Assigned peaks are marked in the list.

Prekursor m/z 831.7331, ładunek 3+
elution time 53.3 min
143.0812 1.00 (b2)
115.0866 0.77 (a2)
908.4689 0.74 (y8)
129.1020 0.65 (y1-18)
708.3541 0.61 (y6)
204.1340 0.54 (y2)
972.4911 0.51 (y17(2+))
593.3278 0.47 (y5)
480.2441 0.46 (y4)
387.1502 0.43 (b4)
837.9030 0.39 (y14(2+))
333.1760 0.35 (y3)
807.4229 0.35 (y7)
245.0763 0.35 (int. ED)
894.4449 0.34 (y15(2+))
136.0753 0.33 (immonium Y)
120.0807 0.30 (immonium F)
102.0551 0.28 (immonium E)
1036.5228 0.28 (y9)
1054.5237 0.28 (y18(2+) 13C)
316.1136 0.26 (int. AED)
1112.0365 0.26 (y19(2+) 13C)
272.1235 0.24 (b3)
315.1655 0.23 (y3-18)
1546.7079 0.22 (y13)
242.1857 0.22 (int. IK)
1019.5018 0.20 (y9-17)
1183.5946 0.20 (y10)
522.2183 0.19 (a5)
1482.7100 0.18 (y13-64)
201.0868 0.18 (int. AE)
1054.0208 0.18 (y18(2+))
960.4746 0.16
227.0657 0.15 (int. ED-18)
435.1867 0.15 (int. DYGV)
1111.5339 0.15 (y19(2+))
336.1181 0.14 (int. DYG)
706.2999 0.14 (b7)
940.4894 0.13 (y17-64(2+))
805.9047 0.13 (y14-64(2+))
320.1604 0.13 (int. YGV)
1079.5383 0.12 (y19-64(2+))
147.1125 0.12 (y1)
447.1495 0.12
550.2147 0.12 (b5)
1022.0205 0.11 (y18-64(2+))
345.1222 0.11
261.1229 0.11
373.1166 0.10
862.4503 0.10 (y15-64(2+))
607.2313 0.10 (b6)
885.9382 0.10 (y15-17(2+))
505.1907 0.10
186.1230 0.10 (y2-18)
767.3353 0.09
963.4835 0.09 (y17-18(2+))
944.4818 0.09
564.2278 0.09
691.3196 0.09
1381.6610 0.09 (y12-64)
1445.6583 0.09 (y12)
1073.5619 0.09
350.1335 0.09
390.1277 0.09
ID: AAEDYGVIKTDM[+15.9949]FQTVDLFEGK
Confidence: 99%
Modifications: oxidation on M12
Formula: C111H169N25O38S
Precursor mass error: -0.3 ppm
Intensity explained: 91%
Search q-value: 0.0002
Measured neutral mass: 2492.177 Da

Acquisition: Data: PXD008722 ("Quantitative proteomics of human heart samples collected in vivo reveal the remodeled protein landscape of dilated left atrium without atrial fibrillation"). Sample source (organism): Homo sapiens. Sample conditions: material: right atrium biopsy; clinical group: mitral valve regurgitation; fraction: 11. Enzymatic digestion was performed using trypsin. Tandem mass spectra were obtained on Q Exactive by means of HCD fragmentation.